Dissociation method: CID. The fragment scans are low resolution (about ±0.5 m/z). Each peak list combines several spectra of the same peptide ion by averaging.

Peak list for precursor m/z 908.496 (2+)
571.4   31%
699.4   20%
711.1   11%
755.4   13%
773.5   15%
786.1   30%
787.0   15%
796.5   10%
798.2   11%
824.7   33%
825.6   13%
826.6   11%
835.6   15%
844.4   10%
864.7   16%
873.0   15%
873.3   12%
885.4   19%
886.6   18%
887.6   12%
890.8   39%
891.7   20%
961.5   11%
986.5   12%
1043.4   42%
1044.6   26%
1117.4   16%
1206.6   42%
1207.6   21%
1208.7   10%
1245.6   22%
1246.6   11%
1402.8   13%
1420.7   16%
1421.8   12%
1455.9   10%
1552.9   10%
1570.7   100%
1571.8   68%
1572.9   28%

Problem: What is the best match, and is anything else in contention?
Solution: APGGITLYGTGEKPIDVK, probability 99%

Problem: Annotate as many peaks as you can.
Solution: 571.4 -> y5, 699.4 -> y6, 711.1 -> y13^2, 755.4 -> b8-18, 773.5 -> b8, 786.1 -> b16^2, 824.7 -> y16^2, 835.6 -> b17^2, 873.0 -> y17^2, 885.4 -> y8, 986.5 -> y9, 1043.4 -> y10, 1044.6 -> y10+i, 1117.4 -> b12, 1206.6 -> y11, 1207.6 -> y11+i, 1245.6 -> b13, 1246.6 -> b13+i, 1402.8 -> y13-18, 1420.7 -> y13, 1421.8 -> y13+i, 1455.9 -> b15, 1570.7 -> b16, 1571.8 -> b16+i

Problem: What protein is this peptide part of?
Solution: Putative acyl-CoA thioester hydrolase YbhC (ybhC, P46130), residues 131 to 148.

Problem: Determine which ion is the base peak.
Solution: Peak m/z 1570.7 -> b16: the first 16 residues (APGGITLYGTGEKPID), charge 1+.